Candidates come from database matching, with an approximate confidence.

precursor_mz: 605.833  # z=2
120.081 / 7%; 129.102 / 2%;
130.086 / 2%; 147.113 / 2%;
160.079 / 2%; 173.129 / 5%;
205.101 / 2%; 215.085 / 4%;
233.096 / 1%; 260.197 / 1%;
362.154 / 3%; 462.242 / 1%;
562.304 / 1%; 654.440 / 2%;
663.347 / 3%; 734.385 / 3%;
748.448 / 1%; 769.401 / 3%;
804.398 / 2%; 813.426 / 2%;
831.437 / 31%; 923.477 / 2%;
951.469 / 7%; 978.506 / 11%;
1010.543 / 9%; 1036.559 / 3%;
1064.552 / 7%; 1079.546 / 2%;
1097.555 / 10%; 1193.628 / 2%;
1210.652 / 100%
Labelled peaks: {"147.113": "y1", "260.197": "y2", "748.448": "y6", "1010.543": "y8", "804.398": "b7", "951.469": "b8", "1064.552": "b9", "129.102": "y1-H2O", "130.086": "y1-NH3", "173.129": "a2", "923.477": "a8", "1036.559": "a9", "1210.652": "parent", "120.081": "Imm-F"}
Ranked matches:
1. SLFDRQGFLK	0.99
Explained intensity: 64%; Cleavages seen: 5 of 9; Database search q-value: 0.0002; From protein: DENN domain-containing protein 4C (DENND4C, Q5VZ89); Location: 597-606; Organism: Homo sapiens; Residues whose order the peaks leave open: S1-L2, F3-D4, R5-G7

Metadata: The material is from Homo sapiens. Sample conditions: material: primary tumor tissue (colon); clinical group: colorectal adenocarcinoma; extract: HLA class I peptides (W6/32 immunoprecipitation). The peptides went into the measurement without being digested by a protease. Instrument of acquisition: Orbitrap Ascend.